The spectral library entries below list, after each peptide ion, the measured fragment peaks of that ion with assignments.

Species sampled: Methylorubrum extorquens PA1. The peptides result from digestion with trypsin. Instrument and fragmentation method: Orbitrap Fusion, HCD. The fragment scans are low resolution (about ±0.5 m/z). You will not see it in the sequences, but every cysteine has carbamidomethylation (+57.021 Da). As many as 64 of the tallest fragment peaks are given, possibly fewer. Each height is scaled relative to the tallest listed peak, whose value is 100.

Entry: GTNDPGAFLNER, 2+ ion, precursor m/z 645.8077
113.14 6
120.23 7 imm. F
129.36 4
131.24 9
141.07 11 b(2)-H2O
155.08 6
157.06 5 y(1)-H2O
158.48 4
159.11 13 b(2)
202.08 6
216.08 4
226.29 6
230.14 23
254.97 12 b(3)-H2O
256.02 5
273.12 8 b(3)
304.19 5 y(2)
314.07 5
330.27 5
331.06 5
335.21 5
341.10 6
353.05 6
364.51 4
370.05 24 b(4)-H2O
371.07 10
383.87 4
388.09 25 b(4)
389.13 4 b(4) M+1
418.12 9 y(3)
424.54 5
450.22 4
452.25 71 y(8)(2+)
495.23 4
507.13 4
531.29 23 y(4)
543.53 6
544.76 6
569.50 6
575.17 5
595.47 5
596.39 5
600.20 9
602.44 12
603.24 11
605.22 5
607.37 9
608.20 8
613.30 7 b(7)
620.38 5
636.84 10 p-H2O(2+)
639.17 6
678.42 39 y(5)
679.64 8
714.63 4
749.36 11 y(6)
801.72 6
806.41 36 y(7)
807.58 7 y(7) M+1
886.58 5
903.47 100 y(8)
904.45 37 y(8) M+1
1018.48 13 y(9)
1019.58 7 y(9) M+1
Estimated confidence: 0.99